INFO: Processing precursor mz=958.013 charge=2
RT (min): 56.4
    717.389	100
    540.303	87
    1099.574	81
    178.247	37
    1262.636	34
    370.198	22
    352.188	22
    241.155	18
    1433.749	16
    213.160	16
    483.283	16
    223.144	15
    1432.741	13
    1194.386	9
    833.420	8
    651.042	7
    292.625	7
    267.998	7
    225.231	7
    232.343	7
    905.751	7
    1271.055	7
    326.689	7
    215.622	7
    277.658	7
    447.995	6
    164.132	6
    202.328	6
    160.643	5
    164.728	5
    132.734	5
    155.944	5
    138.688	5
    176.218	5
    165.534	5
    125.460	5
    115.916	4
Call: [+26.0157]-ITELGIYPAVDPLGSTSR (0.40)
Identified fragments:
717.389 y7
1099.574 y11
1262.636 y12
1432.741 y14
241.155 b2
370.198 b3
483.283 b4
540.303 b5
223.144 b2-H2O
352.188 b3-H2O
213.160 a2
1433.749 y14 isotope

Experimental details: Sample species: Prevotella intermedia ATCC 25611 = DSM 20706. Recorded for this sample: strain: ATCC 25611. Digested with trypsin. The peptides were measured on Orbitrap Fusion Lumos.